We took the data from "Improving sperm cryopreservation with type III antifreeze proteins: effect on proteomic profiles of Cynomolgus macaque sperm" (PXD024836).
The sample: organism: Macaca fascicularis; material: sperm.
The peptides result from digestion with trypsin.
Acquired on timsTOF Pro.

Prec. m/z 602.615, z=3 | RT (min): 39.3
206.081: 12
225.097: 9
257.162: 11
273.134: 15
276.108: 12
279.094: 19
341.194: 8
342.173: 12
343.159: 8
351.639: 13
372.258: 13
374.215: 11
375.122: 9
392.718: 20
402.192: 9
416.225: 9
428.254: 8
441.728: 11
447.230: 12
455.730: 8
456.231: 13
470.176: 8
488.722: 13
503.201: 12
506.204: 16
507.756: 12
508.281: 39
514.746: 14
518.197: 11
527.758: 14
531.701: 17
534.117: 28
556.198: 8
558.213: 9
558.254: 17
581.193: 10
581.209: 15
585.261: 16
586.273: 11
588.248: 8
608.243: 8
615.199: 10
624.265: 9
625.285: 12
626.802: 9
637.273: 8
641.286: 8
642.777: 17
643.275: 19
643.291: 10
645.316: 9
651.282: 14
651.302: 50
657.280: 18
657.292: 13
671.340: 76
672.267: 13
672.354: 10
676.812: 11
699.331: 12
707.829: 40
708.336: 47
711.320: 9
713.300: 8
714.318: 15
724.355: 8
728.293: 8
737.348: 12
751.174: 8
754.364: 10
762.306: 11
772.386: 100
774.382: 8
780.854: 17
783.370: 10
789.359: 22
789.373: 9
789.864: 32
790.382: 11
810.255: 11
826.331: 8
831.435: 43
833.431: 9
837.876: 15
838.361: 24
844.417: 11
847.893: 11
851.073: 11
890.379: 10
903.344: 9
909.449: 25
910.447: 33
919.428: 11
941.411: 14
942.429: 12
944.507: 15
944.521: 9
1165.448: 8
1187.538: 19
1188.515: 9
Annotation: 508.281 (y4), 671.340 (y5 +Y), 772.386 (y6 +T), 909.449 (y7 +H), 1187.538 (y9 +DY), 651.302 (y10²⁺ +N), 707.829 (y11²⁺ +L), 789.373 (y12²⁺ +Y), 527.758 (y8-H2O²⁺), 585.261 (y9-H2O²⁺), 642.777 (y10-NH3²⁺), 699.331 (y11-NH3²⁺), 780.854 (y12-NH3²⁺), 837.876 (y13-H2O²⁺), 838.361 (y13-NH3²⁺), 641.286 (b10-NH3²⁺), 343.159 (internal LND), 643.275 (y10-NH3²⁺ 13C), 708.336 (y11²⁺ 13C)
Proposed sequence: IDYLNDYHTYAVYR
Confidence: 99%
PTMs: none
Formula: C84H116N20O25
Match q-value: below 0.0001
Precursor neutral mass: 1804.823 Da
Stretches of unproven order: I1-D2, D6-Y7, A11-R14